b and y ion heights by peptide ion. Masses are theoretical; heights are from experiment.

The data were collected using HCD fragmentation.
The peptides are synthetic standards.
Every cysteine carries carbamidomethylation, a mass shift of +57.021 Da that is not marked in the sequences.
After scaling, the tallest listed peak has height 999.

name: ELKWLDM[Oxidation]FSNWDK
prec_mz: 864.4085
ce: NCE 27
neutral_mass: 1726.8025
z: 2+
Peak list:
m/z 147.113 (I 210) [y1]
m/z 262.140 (I 290) [y2]
m/z 371.229 (I 240) [b3]
m/z 448.219 (I 200) [y3]
m/z 557.308 (I 519) [b4]
m/z 562.262 (I 170) [y4]
m/z 649.294 (I 230) [y5]
m/z 670.392 (I 280) [b5]
m/z 679.298 (I 40) [y10^2+]
m/z 743.345 (I 999) [y11^2+]
m/z 785.419 (I 400) [b6]
m/z 796.362 (I 140) [y6]
m/z 799.887 (I 270) [y12^2+]
m/z 932.455 (I 30) [b7]
m/z 943.398 (I 599) [y7]
m/z 1058.425 (I 629) [y8]
m/z 1171.509 (I 699) [y9]
m/z 1280.598 (I 30) [b10]
m/z 1357.588 (I 739) [y10]
m/z 1485.683 (I 80) [y11]
m/z 1581.704 (I 40) [b12]

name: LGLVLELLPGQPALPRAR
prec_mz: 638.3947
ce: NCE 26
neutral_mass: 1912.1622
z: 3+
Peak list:
m/z 171.113 (I 20) [b2]
m/z 284.197 (I 250) [b3]
m/z 383.265 (I 190) [b4]
m/z 390.746 (I 20) [y7^2+]
m/z 483.286 (I 20) [y9^2+]
m/z 496.349 (I 60) [b5]
m/z 531.812 (I 929) [y10^2+]
m/z 588.354 (I 430) [y11^2+]
m/z 625.392 (I 100) [b6]
m/z 644.896 (I 480) [y12^2+]
m/z 709.417 (I 719) [y13^2+]
m/z 738.476 (I 110) [b7]
m/z 765.959 (I 999) [y14^2+]
m/z 780.484 (I 10) [y7]
m/z 815.494 (I 220) [y15^2+]
m/z 851.560 (I 50) [b8]
m/z 872.036 (I 20) [y16^2+]
m/z 900.546 (I 50) [y17^2+]

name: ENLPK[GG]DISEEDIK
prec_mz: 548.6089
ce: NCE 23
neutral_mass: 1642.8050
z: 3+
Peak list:
m/z 147.113 (I 30) [y1]
m/z 244.093 (I 120) [b2]
m/z 260.197 (I 100) [y2]
m/z 357.177 (I 80) [b3]
m/z 360.674 (I 80) [y6^2+]
m/z 417.216 (I 30) [y7^2+]
m/z 454.230 (I 20) [b4]
m/z 462.743 (I 20) [b7^2+]
m/z 504.266 (I 70) [y4]
m/z 595.799 (I 60) [y9^2+]
m/z 633.309 (I 130) [y5]
m/z 644.325 (I 999) [y10^2+]
m/z 692.815 (I 20) [b11^2+]
m/z 700.867 (I 220) [y11^2+]
m/z 720.341 (I 559) [y6]
m/z 757.888 (I 20) [y12^2+]
m/z 811.394 (I 40) [b6]
m/z 833.425 (I 40) [y7]
m/z 948.452 (I 70) [y8]

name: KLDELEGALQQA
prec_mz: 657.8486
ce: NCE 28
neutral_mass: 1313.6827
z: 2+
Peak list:
m/z 218.114 (I 659) [y2]
m/z 242.186 (I 20) [b2]
m/z 346.172 (I 170) [y3]
m/z 357.213 (I 70) [b3]
m/z 364.695 (I 10) [b6^2+]
m/z 393.206 (I 40) [b7^2+]
m/z 428.724 (I 180) [b8^2+]
m/z 459.256 (I 70) [y4]
m/z 485.266 (I 130) [b9^2+]
m/z 486.256 (I 70) [b4]
m/z 549.295 (I 100) [b10^2+]
m/z 587.315 (I 40) [y6]
m/z 599.340 (I 200) [b5]
m/z 613.325 (I 200) [b11^2+]
m/z 716.357 (I 30) [y7]
m/z 728.383 (I 270) [b6]
m/z 785.404 (I 170) [b7]
m/z 829.441 (I 30) [y8]
m/z 856.441 (I 999) [b8]
m/z 969.525 (I 799) [b9]
m/z 1097.584 (I 559) [b10]

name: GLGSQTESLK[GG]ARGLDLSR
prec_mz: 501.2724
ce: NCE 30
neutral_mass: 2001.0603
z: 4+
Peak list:
m/z 171.113 (I 200) [b2]
m/z 175.119 (I 50) [y1]
m/z 228.134 (I 20) [b3]
m/z 375.235 (I 130) [y3]
m/z 408.738 (I 30) [y7^2+]
m/z 414.914 (I 20) [y10^3+]
m/z 443.925 (I 20) [y11^3+]
m/z 444.257 (I 160) [y8^2+]
m/z 490.262 (I 20) [y4]
m/z 520.622 (I 20) [y13^3+]
m/z 563.308 (I 20) [y14^3+]
m/z 565.325 (I 280) [y9^2+]
m/z 580.979 (I 40) [b16^3+]
m/z 592.318 (I 30) [y15^3+]
m/z 611.326 (I 60) [y16^3+]
m/z 621.867 (I 190) [y10^2+]
m/z 660.367 (I 40) [y6]
m/z 665.383 (I 739) [y11^2+]
m/z 729.905 (I 579) [y12^2+]
m/z 780.429 (I 999) [y13^2+]
m/z 844.458 (I 110) [y14^2+]
m/z 1186.606 (I 10) [b11]

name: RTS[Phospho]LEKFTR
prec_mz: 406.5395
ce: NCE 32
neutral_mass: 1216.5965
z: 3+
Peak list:
m/z 175.119 (I 150) [y1]
m/z 212.121 (I 20) [y3^2+]
m/z 258.156 (I 110) [b2]
m/z 276.167 (I 320) [y2]
m/z 397.232 (I 30) [y6^2+]
m/z 423.235 (I 999) [y3]
m/z 551.330 (I 320) [y4]
m/z 680.373 (I 80) [y5]

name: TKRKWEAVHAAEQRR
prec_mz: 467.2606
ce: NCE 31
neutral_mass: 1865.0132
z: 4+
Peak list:
m/z 175.119 (I 190) [y1]
m/z 230.143 (I 649) [y3^2+]
m/z 257.677 (I 40) [b4^2+]
m/z 289.823 (I 330) [y7^3+]
m/z 322.846 (I 60) [y8^3+]
m/z 330.183 (I 60) [y5^2+]
m/z 346.525 (I 80) [y9^3+]
m/z 350.716 (I 130) [b5^2+]
m/z 365.701 (I 330) [y6^2+]
m/z 379.549 (I 60) [b9^3+]
m/z 386.251 (I 40) [b3]
m/z 415.238 (I 280) [b6^2+]
m/z 426.907 (I 20) [b11^3+]
m/z 434.231 (I 999) [y7^2+]
m/z 450.756 (I 270) [b7^2+]
m/z 451.565 (I 40) [y11^3+]
m/z 483.765 (I 390) [y8^2+]
m/z 494.264 (I 30) [y12^3+]
m/z 500.290 (I 270) [b8^2+]
m/z 514.346 (I 90) [b4]
m/z 519.284 (I 789) [y9^2+]
m/z 546.297 (I 320) [y13^3+]
m/z 564.641 (I 80) [b14^3+]
m/z 568.820 (I 140) [b9^2+]
m/z 583.805 (I 390) [y10^2+]
m/z 588.996 (I 200) [y14^3+]
m/z 604.338 (I 40) [b10^2+]
m/z 639.857 (I 50) [b11^2+]
m/z 659.358 (I 30) [y5]
m/z 676.845 (I 90) [y11^2+]
m/z 700.425 (I 30) [b5]
m/z 704.378 (I 190) [b12^2+]
m/z 730.395 (I 20) [y6]
m/z 740.892 (I 20) [y12^2+]
m/z 829.468 (I 60) [b6]
m/z 900.505 (I 30) [b7]
m/z 999.573 (I 50) [b8]

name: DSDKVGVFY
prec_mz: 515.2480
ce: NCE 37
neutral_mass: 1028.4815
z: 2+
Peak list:
m/z 182.081 (I 999) [y1]
m/z 203.066 (I 80) [b2]
m/z 318.093 (I 30) [b3]
m/z 329.150 (I 370) [y2]
m/z 446.188 (I 80) [b4]
m/z 545.257 (I 170) [b5]
m/z 602.278 (I 320) [b6]
m/z 701.346 (I 200) [b7]
m/z 712.403 (I 30) [y6]
m/z 827.430 (I 30) [y7]
m/z 848.415 (I 50) [b8]

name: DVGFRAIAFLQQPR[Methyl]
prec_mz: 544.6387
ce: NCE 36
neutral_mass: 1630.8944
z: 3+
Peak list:
m/z 189.135 (I 170) [y1]
m/z 215.103 (I 90) [b2]
m/z 286.187 (I 280) [y2]
m/z 401.732 (I 10) [y6^2+]
m/z 414.246 (I 280) [y3]
m/z 542.305 (I 729) [y4]
m/z 575.294 (I 60) [b5]
m/z 607.362 (I 20) [y10^2+]
m/z 646.331 (I 100) [b6]
m/z 655.389 (I 330) [y5]
m/z 680.896 (I 40) [y11^2+]
m/z 709.407 (I 999) [y12^2+]
m/z 759.415 (I 120) [b7]
m/z 802.457 (I 290) [y6]
m/z 830.452 (I 460) [b8]
m/z 873.494 (I 140) [y7]
m/z 977.520 (I 390) [b9]
m/z 986.578 (I 20) [y8]
m/z 1057.615 (I 50) [y9]
m/z 1090.604 (I 50) [b10]
m/z 1218.663 (I 10) [b11]

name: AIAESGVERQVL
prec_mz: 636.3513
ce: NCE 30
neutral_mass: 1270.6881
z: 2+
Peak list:
m/z 132.102 (I 90) [y1]
m/z 185.128 (I 979) [b2]
m/z 231.170 (I 110) [y2]
m/z 256.166 (I 519) [b3]
m/z 359.229 (I 20) [y3]
m/z 385.208 (I 170) [b4]
m/z 444.251 (I 60) [y8^2+]
m/z 457.241 (I 60) [b9^2+]
m/z 472.240 (I 60) [b5]
m/z 508.772 (I 20) [y9^2+]
m/z 515.330 (I 160) [y4]
m/z 521.270 (I 170) [b10^2+]
m/z 529.262 (I 50) [b6]
m/z 544.291 (I 50) [y10^2+]
m/z 570.804 (I 50) [b11^2+]
m/z 628.330 (I 40) [b7]
m/z 644.373 (I 360) [y5]
m/z 743.441 (I 140) [y6]
m/z 800.462 (I 559) [y7]
m/z 887.495 (I 999) [y8]
m/z 913.474 (I 110) [b9]
m/z 1016.537 (I 440) [y9]
m/z 1041.532 (I 230) [b10]
m/z 1087.574 (I 959) [y10]
m/z 1140.601 (I 50) [b11]

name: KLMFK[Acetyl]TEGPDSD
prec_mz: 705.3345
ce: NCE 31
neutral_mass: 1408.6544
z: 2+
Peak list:
m/z 221.077 (I 819) [y2]
m/z 242.186 (I 190) [b2]
m/z 373.227 (I 539) [b3]
m/z 433.157 (I 809) [y4]
m/z 490.178 (I 799) [y5]
m/z 520.295 (I 380) [b4]
m/z 690.401 (I 949) [b5]
m/z 720.268 (I 260) [y7]
m/z 791.448 (I 230) [b6]
m/z 920.491 (I 999) [b7]
m/z 977.512 (I 999) [b8]
m/z 1189.592 (I 699) [b10]

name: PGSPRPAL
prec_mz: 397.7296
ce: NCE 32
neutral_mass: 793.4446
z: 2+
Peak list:
m/z 132.102 (I 30) [y1]
m/z 155.081 (I 190) [b2]
m/z 242.114 (I 70) [b3]
m/z 277.176 (I 20) [y5^2+]
m/z 300.192 (I 90) [y3]
m/z 332.182 (I 20) [b7^2+]
m/z 456.293 (I 20) [y4]
m/z 495.267 (I 10) [b5]
m/z 553.346 (I 260) [y5]
m/z 640.378 (I 230) [y6]
m/z 663.357 (I 20) [b7]
m/z 697.399 (I 999) [y7]

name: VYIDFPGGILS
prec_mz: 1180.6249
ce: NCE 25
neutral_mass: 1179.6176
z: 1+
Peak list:
m/z 263.139 (I 30) [b2]
m/z 491.250 (I 50) [b4]
m/z 543.314 (I 999) [y6]
m/z 638.318 (I 100) [b5]
m/z 690.382 (I 140) [y7]
m/z 735.371 (I 30) [b6]
m/z 792.393 (I 20) [b7]
m/z 805.409 (I 30) [y8]
m/z 849.414 (I 110) [b8]
m/z 918.493 (I 30) [y9]
m/z 962.498 (I 250) [b9]
m/z 1075.582 (I 90) [b10]

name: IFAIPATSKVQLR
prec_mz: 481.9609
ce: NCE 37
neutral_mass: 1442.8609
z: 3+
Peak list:
m/z 175.119 (I 130) [y1]
m/z 261.160 (I 350) [b2]
m/z 288.203 (I 40) [y2]
m/z 322.216 (I 40) [y5^2+]
m/z 332.197 (I 150) [b3]
m/z 365.732 (I 50) [y6^2+]
m/z 416.262 (I 320) [y3]
m/z 451.775 (I 220) [y8^2+]
m/z 500.301 (I 999) [y9^2+]
m/z 515.330 (I 320) [y4]
m/z 556.843 (I 40) [y10^2+]
m/z 643.425 (I 180) [y5]
m/z 730.457 (I 340) [y6]
m/z 831.505 (I 549) [y7]
m/z 902.542 (I 320) [y8]
m/z 999.595 (I 799) [y9]
m/z 1112.679 (I 10) [y10]